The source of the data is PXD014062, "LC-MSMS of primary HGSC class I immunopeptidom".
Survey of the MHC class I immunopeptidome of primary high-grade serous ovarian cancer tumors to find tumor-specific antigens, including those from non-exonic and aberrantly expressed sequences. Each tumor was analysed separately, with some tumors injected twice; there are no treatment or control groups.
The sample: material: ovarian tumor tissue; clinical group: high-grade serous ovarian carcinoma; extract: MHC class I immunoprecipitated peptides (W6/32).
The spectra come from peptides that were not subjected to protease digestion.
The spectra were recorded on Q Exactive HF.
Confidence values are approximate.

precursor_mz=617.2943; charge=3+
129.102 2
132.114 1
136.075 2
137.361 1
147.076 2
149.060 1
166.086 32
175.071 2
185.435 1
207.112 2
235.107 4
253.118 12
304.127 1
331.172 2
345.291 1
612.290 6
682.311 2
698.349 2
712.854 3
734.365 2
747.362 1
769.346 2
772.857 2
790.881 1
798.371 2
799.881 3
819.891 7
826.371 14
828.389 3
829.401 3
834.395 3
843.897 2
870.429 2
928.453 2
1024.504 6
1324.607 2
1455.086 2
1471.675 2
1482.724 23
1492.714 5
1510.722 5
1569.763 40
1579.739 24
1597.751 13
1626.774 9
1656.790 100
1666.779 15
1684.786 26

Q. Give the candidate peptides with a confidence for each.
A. SSRSYTSGPGSRISSSSF
Estimated probability: 99%

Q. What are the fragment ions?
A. imm. Y 136.075, a2 147.076, y1 166.086, b2 175.071, y2-18 235.107, y2 253.118, b3 331.172, b12(2+) 612.290, b6 682.311, b7 769.346, a8 798.371, b8 826.371, y16-18(2+) 829.401, y8 870.429, y10 1024.504, a15 1482.724, b15-18 1492.714, b15 1510.722, a16 1569.763, b16-18 1579.739, b16 1597.751, a17 1656.790, b17-18 1666.779, b17 1684.786

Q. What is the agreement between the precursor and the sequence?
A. The calculated m/z equals 617.2940; accordingly, the error equals +0.5 ppm.